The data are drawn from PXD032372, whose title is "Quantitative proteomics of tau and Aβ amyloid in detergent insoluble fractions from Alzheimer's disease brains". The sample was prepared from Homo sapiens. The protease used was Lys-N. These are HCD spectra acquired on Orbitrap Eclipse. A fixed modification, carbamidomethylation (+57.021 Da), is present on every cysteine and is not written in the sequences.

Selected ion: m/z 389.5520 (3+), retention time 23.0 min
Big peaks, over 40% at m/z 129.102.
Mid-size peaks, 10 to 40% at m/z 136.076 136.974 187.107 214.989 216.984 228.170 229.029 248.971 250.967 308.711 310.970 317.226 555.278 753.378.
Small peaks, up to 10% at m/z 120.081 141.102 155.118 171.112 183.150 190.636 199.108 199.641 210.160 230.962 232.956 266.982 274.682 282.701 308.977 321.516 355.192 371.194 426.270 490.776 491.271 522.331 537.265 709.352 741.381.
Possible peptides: {"KVPTPEKEAPA": 0.90}
Modifications: none; Molecular formula: C52H87N13O17; Mass error: -0.1 ppm; Matched intensity: 18%; Backbone bonds with an ion: 3 of 10; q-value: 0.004; Taxon: Homo sapiens; Observed mass: 1165.634 Da; Residues the ladder does not order: K1-V2, P3-T4, P5-A9, P10-A11
Ions assigned:
mz,ion
187.11,y2
210.16,b2-H2O
228.17,b2
371.19,y7(2+)
426.27,b4
490.78,b9(2+)
741.38,y7